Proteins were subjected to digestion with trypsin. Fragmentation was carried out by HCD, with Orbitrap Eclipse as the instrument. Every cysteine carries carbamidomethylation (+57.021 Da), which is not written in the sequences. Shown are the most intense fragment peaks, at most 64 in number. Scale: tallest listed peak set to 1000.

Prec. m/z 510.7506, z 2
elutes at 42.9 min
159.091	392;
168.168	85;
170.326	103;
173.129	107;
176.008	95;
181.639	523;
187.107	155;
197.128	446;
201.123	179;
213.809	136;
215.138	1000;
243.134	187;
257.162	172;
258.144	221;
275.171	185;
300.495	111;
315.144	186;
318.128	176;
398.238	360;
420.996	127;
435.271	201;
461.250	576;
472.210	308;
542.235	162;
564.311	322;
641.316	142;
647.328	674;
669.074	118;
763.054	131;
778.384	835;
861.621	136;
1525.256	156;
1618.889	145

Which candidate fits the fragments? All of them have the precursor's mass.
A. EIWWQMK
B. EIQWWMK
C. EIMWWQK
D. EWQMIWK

The answer is C. b and y ions matched: 2 for A, 2 for B, 4 for C and 0 for D.

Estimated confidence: 95%
Peak identities: 215.138 a2, 647.328 y4, 461.250 y3, 159.091 immonium W, 258.144 y2-17, 243.134 b2, 315.144 int(WQ), 275.171 y2, 318.128 int(MW), 257.162 y2-18